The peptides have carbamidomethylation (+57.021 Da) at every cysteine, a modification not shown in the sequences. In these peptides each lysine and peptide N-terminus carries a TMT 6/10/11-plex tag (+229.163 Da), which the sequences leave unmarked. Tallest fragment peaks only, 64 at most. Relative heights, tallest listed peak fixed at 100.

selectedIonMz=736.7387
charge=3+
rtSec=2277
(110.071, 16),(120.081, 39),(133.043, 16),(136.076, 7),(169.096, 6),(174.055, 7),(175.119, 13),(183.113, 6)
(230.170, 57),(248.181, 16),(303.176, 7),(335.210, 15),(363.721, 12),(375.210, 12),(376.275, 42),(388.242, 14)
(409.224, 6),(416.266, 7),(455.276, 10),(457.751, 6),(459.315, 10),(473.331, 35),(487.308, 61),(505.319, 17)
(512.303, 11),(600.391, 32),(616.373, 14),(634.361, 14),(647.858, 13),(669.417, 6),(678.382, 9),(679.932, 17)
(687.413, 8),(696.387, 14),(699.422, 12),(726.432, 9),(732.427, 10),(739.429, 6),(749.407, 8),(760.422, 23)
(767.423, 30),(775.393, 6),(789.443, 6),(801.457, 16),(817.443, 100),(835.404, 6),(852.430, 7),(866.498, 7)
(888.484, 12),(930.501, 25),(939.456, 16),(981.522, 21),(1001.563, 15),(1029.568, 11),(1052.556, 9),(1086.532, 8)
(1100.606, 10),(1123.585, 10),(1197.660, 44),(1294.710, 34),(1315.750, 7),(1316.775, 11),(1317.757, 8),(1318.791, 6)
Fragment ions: b6 = 817.443, b3 = 487.308, tag ion = 230.170, y12 = 1197.660, y13 = 1294.710, b4 = 600.391, y9 = 930.501, b5 = 760.422, y8 = 801.457, imm C(cam) = 133.043, y14++ = 696.387, y6 = 616.373, b2 = 388.242, y1 = 175.119, y13++ = 647.858, y10 = 1029.568, y11 = 1100.606, a5 = 732.427, a3 = 459.315, y7 = 687.413, y3 = 303.176, y4 = 416.266, a6 = 789.443, internal PA = 169.096
Best hit: GTVLCGPPPAVENASLIGAR (confident)
Chemical formula: C93[13C]4H163N26[15N]O29S
Monoisotopic mass: 2207.1935 Da
Intensity explained: 51%
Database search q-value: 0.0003
Precursor neutral mass: 2207.194 Da
Stretches of unproven order: G1-T2, S15-L16, G18-A19

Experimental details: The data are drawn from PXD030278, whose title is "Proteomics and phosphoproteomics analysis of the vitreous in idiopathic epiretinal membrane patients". The material is from Homo sapiens. Sample details: material: vitreous humor. Proteins were digested with trypsin. Fragmentation by HCD; spectra measured on Orbitrap Exploris 480.